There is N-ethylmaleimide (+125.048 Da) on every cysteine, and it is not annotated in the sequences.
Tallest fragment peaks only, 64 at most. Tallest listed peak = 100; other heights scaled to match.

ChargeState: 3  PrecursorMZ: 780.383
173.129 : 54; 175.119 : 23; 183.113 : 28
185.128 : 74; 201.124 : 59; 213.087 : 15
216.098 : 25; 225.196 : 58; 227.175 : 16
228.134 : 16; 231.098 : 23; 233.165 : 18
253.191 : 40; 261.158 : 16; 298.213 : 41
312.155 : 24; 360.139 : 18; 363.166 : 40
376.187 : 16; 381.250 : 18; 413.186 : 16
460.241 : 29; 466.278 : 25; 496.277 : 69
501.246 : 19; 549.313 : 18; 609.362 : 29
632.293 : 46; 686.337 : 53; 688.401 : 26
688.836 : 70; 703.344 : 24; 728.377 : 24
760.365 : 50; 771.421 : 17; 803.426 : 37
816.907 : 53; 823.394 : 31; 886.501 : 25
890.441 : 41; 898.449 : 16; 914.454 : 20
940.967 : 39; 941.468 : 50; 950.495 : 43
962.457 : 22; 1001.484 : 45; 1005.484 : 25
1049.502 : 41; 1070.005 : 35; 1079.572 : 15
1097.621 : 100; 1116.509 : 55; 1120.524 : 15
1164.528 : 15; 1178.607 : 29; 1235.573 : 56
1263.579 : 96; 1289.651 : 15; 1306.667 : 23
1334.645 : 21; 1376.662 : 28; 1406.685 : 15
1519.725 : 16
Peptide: VTEETFLNAVACLHPEPTDK [0.99]
Mods: only the fixed ones | Elemental formula: C103H159N25O35S | Calculated mass: 2338.1151 Da | Intensity explained: 35% | Bond coverage: 13 of 19 | Source protein: Putative cytoplasmic aminopeptidase (grsm, Q9NHV8) | Measured neutral mass: 2338.127 Da
Fragment matches:
ion	m/z
a2	173.129
b2-H2O	183.113
b2	201.124
b3-H2O	312.155
int TEE	360.139
int ACL	413.186
y4	460.241
y6	686.337
y12(2+)	703.344
y13(2+)	760.365
y14(2+)	816.907
y7	823.394
y15(2+)	890.441
y16(2+)	940.967
y16(2+) iso1	941.468
b9	1005.484
y18(2+)	1070.005
y19(2+)	1120.524
y9	1164.528
y10	1235.573
y11	1334.645
y13	1519.725

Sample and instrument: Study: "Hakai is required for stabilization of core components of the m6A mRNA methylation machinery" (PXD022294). Species: Drosophila melanogaster. Experimental condition: strain: S2R+; material: cells; silac mix: Hakai knockdown (heavy) vs lacZ control knockdown (light), forward. Digestion was done with trypsin. Mass spectrometer Q Exactive Plus, fragmentation HCD.